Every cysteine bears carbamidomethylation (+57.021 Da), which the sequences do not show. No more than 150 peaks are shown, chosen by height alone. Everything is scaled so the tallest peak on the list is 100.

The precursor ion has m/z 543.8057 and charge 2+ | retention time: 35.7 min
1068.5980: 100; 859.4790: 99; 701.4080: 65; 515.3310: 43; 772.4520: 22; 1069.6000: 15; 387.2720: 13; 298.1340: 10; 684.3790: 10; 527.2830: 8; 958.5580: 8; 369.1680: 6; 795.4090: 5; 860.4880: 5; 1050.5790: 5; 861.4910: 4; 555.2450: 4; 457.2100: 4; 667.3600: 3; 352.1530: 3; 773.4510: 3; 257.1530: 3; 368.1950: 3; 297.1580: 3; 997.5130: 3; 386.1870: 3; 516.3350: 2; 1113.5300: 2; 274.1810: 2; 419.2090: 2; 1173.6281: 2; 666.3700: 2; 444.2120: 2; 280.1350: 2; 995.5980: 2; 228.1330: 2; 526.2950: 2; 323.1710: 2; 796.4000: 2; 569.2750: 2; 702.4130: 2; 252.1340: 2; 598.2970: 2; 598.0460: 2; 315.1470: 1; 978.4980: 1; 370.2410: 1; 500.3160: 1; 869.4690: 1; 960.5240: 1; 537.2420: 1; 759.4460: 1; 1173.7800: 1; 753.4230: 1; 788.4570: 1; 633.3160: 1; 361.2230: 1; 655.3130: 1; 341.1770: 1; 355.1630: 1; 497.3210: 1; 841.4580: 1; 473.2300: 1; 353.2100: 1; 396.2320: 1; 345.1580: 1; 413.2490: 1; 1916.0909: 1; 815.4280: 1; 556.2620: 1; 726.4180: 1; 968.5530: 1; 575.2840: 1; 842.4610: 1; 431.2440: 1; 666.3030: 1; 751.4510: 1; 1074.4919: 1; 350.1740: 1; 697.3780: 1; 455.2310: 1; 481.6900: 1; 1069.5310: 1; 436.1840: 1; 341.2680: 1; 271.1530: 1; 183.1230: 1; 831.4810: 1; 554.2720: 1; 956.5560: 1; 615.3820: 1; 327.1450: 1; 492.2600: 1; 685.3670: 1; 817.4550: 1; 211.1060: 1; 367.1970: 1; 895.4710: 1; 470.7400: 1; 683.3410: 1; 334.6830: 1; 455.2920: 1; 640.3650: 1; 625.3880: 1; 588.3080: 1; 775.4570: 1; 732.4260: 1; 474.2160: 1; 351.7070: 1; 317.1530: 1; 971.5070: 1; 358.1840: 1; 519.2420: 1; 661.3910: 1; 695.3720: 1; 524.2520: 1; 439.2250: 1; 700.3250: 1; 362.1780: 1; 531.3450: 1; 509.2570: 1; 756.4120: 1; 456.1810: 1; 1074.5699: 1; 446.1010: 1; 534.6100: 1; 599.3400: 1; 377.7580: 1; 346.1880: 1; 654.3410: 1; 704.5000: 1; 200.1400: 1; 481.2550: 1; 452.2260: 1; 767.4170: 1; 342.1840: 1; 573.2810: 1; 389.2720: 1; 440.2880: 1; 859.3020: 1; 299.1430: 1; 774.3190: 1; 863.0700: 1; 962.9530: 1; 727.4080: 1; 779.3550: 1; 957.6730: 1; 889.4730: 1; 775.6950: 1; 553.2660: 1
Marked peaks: 387.2720 is y3 +LVR | 515.3310 is y4 +Q | 701.4080 is y5 +W | 772.4520 is y6 +A | 859.4790 is y7 +S | 958.5580 is y8 +V | 228.1330 is b2 +QV | 370.2410 is y3-NH3 | 497.3210 is y4-H2O | 684.3790 is y5-NH3 | 841.4580 is y7-H2O | 211.1060 is b2-NH3 | 297.1580 is b3-H2O | 298.1340 is b3-NH3 | 368.1950 is b4-H2O | 554.2720 is b5-H2O | 795.4090 is b7-H2O | 796.4000 is b7-NH3 | 895.4710 is b8-NH3 | 200.1400 is a2 | 315.1470 is internal WQ | 327.1450 is internal SAW-H2O | 345.1580 is internal SAW | 516.3350 is y4 iso1 | 702.4130 is y5 iso1 | 773.4510 is y6 iso1 | 842.4610 is y7-H2O iso1 | 860.4880 is y7 iso1 | 861.4910 is y7 iso2
Possible sequences: {"QVSAWQLVR": "99%"}
Mods: none
Molecular formula: C49H79N15O13
Calculated mass: 1085.5982 Da
Bond coverage: 6 of 8
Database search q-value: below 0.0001
Neutral mass: 1085.597 Da

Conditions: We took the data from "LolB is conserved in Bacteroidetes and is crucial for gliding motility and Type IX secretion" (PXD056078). The specimen is from Flavobacterium johnsoniae. Digestion protease: trypsin. The instrument in this experiment was timsTOF Pro.